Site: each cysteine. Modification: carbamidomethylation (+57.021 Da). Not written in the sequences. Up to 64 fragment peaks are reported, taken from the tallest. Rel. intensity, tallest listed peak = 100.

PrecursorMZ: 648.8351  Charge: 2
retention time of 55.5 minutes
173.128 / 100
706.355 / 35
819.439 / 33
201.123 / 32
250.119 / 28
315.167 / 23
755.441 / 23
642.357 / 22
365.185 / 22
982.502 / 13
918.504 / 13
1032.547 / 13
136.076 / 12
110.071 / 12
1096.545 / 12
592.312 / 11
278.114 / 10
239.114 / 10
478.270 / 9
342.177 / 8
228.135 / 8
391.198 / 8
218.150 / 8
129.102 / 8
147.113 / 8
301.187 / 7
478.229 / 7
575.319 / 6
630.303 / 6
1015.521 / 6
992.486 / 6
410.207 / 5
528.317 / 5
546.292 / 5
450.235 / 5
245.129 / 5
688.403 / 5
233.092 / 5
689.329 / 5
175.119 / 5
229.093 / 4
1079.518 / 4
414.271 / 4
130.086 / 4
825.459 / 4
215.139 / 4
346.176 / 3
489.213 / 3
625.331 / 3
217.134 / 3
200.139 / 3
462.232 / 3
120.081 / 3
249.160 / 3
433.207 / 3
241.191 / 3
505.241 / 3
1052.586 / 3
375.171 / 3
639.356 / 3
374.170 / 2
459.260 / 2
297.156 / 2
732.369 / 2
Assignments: 147.113 = y1+ +K, 218.150 = y2+ +A, 365.185 = y3+ +M[Oxidation], 478.270 = y4+ +I, 592.312 = y5+ +N, 706.355 = y6+ +N, 819.439 = y7+ +L, 982.502 = y8+ +Y, 1096.545 = y9+ +N, 201.123 = b2+ +SL, 315.167 = b3+ +N, 478.229 = b4+ +Y, 1079.518 = b9+, 129.102 = y1-H2O+, 130.086 = y1-NH3+, 200.139 = y2-H2O+, 301.187 = y3-CH4SO+, 414.271 = y4-CH4SO+, 528.317 = y5-CH4SO+, 642.357 = y6-CH4SO+, 689.329 = y6-NH3+, 755.441 = y7-CH4SO+, 918.504 = y8-CH4SO+, 1032.547 = y9-CH4SO+, 297.156 = b3-H2O+, 1015.521 = b9-CH4SO+, 173.128 = a2+, 450.235 = a4+, 228.135 = internal LN, 229.093 = internal NN, 250.119 = internal NY-CO, 278.114 = internal NY, 342.177 = internal LNN, 375.171 = internal NIM[Oxidation], 391.198 = internal LNY, 489.213 = internal NNIM[Oxidation], 505.241 = internal NYLN, 136.076 = Y immonium
Potential peptides:
* SLNYLNNIM[Oxidation]AK, 99%
PTMs: oxidation on M9
Chemical formula: C56H93N15O18S
Calculated monoisotopic mass: 1295.6544 Da
Error: +1.0 ppm
Matched intensity: 82%
Bond coverage: 9 of 10
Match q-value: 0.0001
Protein match: Branched-chain-amino-acid aminotransferase (ilvE, A0A857DHK8)
Position in protein: 150-160
Species: Dehalobacter restrictus
Measured neutral mass: 1295.656 Da
Order taken from the database: S1-L2
Probable second peptide in the scan: ELGGLHIIGTER (2+), giving 175.119 = y1+, 462.232 = y4+, 688.403 = y6+, 825.459 = y7+, 1052.586 = y10+

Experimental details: Biological source: Dehalobacter restrictus. Digestion enzyme: trypsin. Fragmentation: HCD; instrument: Orbitrap Exploris 480.